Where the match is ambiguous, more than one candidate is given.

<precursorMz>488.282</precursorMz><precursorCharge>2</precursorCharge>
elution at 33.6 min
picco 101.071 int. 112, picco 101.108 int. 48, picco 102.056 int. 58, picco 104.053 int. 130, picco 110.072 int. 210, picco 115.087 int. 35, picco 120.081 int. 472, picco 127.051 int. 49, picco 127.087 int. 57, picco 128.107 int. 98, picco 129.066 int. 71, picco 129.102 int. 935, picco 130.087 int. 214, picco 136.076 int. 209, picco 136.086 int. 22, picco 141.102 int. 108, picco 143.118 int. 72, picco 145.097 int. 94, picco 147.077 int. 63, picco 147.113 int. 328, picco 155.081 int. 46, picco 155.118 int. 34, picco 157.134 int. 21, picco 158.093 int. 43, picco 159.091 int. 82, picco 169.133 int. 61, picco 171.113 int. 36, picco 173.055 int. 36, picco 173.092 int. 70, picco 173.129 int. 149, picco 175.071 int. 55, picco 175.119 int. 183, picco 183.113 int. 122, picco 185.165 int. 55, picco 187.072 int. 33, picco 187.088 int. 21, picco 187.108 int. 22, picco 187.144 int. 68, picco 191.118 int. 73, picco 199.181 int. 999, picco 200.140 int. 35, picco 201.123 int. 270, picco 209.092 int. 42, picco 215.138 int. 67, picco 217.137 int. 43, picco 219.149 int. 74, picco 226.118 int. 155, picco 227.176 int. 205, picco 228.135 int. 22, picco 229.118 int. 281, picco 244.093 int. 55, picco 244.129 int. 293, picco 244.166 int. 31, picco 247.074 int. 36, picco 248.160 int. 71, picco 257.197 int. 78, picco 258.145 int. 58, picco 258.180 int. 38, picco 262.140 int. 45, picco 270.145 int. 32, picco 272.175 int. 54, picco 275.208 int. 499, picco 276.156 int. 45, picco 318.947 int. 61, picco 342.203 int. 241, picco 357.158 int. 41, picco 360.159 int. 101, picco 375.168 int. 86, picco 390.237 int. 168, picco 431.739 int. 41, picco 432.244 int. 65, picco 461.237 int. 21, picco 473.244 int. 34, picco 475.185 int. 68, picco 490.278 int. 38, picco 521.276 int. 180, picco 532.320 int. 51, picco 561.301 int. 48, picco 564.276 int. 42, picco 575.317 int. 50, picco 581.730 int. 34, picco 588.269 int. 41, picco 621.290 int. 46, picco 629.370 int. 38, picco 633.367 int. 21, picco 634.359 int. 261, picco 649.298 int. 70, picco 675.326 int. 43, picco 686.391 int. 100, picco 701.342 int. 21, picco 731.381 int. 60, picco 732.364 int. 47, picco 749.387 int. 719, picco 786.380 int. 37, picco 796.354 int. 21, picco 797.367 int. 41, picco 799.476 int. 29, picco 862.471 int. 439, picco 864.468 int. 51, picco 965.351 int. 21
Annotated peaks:
  199.18 a_2
  129.10 y_1-H2O
  749.39 y_6
  275.21 y_2
  862.47 y_7
  147.11 y_1
  634.36 y_5
  342.20 b_3
  130.09 y_1-NH3
  227.18 b_2
  521.28 y_4
  390.24 y_3
  104.05 imm M
  360.16 int DLM
  375.17 int MDK
  257.20 y_2-H2O
  475.19 int DLMD
  731.38 y_6-H2O
  101.11 imm K
  732.36 y_6-NH3
  431.74 y_7²⁺
  258.18 y_2-NH3
  473.24 int LDLM
Best candidate: ILDLMDKK, probability 99%
Formula: C43H78N10O13S | Calculated mass: 974.5471 Da | Matched intensity: 51% | Cleavages seen: 7 of 7 | Protein: ATP-dependent RNA helicase me31b (me31B, P23128) | Residues: 187-194 | Precursor neutral mass: 974.549 Da

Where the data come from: The biological material was derived from Drosophila melanogaster. Proteolytic enzyme: trypsin. Mass spectrometer Q Exactive HF, fragmentation HCD.